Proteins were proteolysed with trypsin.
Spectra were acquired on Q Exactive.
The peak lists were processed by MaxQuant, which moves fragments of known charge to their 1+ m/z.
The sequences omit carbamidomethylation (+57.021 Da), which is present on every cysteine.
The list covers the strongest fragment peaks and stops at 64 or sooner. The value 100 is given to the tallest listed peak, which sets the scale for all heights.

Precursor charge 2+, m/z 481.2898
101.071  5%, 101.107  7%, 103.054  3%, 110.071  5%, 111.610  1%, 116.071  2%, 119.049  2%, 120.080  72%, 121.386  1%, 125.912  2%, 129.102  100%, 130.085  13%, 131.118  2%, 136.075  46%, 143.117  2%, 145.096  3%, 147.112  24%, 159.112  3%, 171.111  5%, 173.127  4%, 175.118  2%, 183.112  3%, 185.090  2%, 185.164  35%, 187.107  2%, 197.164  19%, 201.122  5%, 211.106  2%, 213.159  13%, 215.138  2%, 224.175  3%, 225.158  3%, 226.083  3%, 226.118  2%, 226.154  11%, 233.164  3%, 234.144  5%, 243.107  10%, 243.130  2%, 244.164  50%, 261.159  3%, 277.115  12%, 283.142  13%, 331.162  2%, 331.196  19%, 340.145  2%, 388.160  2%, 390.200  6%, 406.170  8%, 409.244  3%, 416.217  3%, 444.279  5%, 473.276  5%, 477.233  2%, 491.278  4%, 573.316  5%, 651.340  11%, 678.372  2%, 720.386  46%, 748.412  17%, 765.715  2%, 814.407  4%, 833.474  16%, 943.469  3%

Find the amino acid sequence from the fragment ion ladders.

The precursor ion at m/z 481.2898 carries charge 2+, so its neutral mass is 960.565 Da.

y-ion ladder, read starting at the C-terminus, from H2O plus a proton (19.018):
y1 147.112: +128.094 = K
y2 244.164: +97.052 = P
y3 331.196: +87.032 = S
y4 444.279: +113.083 = L/I
y5 573.316: +129.037 = E
y6 720.386: +147.070 = F
y7 833.474: +113.088 = L/I
Last y -> MH+ (whole peptide): 128.10 = K

The peptide matched here is KIFEISPK; its mass is calculated as 960.564 Da. Caveat: nothing in these steps tells L from I.

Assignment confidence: 0.99
Marked peaks:
* 147.11 = y1
* 244.16 = y2
* 331.20 = y3
* 444.28 = y4
* 573.32 = y5
* 720.39 = y6
* 833.47 = y7
* 129.10 = y1-H2O
* 130.09 = y1-NH3
* 226.15 = y2-H2O
* 224.18 = b2-H2O
* 225.16 = b2-NH3
* 101.11 = a1
* 390.20 = internal IFE
* 477.23 = internal FEIS
* 120.08 = immonium F